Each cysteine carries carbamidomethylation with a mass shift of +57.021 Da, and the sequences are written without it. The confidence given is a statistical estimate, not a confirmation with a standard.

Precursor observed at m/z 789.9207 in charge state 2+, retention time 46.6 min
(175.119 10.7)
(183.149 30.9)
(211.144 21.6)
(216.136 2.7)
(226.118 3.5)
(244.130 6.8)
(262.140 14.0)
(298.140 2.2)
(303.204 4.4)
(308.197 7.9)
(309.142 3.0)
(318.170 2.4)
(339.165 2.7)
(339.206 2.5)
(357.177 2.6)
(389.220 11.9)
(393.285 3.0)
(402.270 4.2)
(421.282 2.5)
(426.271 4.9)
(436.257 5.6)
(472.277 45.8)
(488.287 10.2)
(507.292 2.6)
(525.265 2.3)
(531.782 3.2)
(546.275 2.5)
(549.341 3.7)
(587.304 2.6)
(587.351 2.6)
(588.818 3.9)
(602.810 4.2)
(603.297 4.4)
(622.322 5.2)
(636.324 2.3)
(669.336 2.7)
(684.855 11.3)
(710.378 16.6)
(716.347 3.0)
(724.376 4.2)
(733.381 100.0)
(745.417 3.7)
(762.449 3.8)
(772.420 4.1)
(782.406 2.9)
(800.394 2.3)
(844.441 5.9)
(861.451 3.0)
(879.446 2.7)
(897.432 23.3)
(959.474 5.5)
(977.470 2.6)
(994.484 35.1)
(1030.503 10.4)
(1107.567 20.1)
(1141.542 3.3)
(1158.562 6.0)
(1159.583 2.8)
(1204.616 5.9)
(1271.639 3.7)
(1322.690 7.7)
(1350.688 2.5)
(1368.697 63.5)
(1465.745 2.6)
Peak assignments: y2+ = 262.140, y4+ = 472.277, y5+ = 587.304, y6+ = 716.347, y7+ = 844.441, y8+ = 959.474, y9+ = 1030.503, y10+ = 1158.562, y11+ = 1271.639, y11++ = 636.324, y12+ = 1368.697, y12++ = 684.855, y13+ = 1465.745, y13++ = 733.381, b2+ = 211.144, b3+ = 308.197, b4+ = 421.282, b5+ = 549.341, b10+ = 1107.567, b11+ = 1204.616, b11++ = 602.810, y2-H2O+ = 244.130, y10-NH3+ = 1141.542, y12-H2O+ = 1350.688, y13-H2O++ = 724.376, a2+ = 183.149, a4+ = 393.285, internal PLQ = 339.206, internal PPLQ = 436.257, internal PPLQA = 507.292, internal PLQAD = 525.265, internal PPLQAD = 622.322
ID: IPPLQADKEDPIS[+27.9949]K (0.90)
Modified residues: formylation on S13
Molecular formula: C70H115N17O24
Calculated monoisotopic mass: 1577.8301 Da
Share of listed intensity explained: 68%
Organism: Homo sapiens
Observed mass: 1577.827 Da
Order taken from the database: S13-K14

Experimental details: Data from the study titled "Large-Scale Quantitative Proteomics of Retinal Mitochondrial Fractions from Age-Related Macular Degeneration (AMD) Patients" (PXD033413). Species: Homo sapiens. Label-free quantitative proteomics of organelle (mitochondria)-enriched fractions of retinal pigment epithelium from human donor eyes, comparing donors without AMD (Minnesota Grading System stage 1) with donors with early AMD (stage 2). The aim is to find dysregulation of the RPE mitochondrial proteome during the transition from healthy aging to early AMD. Proteins were proteolysed with trypsin. The mass spectrometer used for acquisition was Orbitrap Fusion Lumos.